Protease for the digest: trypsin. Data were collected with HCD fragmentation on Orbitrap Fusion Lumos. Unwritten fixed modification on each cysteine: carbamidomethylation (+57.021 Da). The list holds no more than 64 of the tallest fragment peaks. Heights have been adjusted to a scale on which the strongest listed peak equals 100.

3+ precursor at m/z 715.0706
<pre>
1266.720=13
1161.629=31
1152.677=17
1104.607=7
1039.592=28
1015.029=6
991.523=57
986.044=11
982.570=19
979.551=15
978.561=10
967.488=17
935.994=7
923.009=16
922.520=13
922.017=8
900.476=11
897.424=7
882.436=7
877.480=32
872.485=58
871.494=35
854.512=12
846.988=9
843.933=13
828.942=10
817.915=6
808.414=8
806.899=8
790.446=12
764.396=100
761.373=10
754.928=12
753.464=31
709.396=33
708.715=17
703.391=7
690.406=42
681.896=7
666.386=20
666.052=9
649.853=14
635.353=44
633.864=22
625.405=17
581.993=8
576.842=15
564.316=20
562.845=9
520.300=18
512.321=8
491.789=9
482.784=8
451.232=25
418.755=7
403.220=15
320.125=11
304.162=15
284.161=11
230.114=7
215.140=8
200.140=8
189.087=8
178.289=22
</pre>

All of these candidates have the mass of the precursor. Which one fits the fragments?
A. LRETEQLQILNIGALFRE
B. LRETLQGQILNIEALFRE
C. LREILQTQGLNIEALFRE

C, peptide LREILQTQGLNIEALFRE.

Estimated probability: 99%
Annotation: {"internal QT": 230.114, "y2": 304.162, "b7-H2O++": 418.755, "y3": 451.232, "b8-H2O++": 482.784, "b8++": 491.789, "b4": 512.321, "b9++": 520.300, "y4": 564.316, "b10++": 576.842, "b5": 625.405, "b11++": 633.864, "y5": 635.353, "b12-NH3++": 681.896, "b12++": 690.406, "precursor-NH3+++": 709.396, "b6": 753.464, "b13++": 754.928, "y6": 764.396, "b14++": 790.446, "b15++": 846.988, "b7": 854.512, "y7": 877.480, "b8": 982.570, "y8": 991.523, "b9": 1039.592, "y9": 1104.607, "b10": 1152.677, "y10": 1161.629, "b11": 1266.720}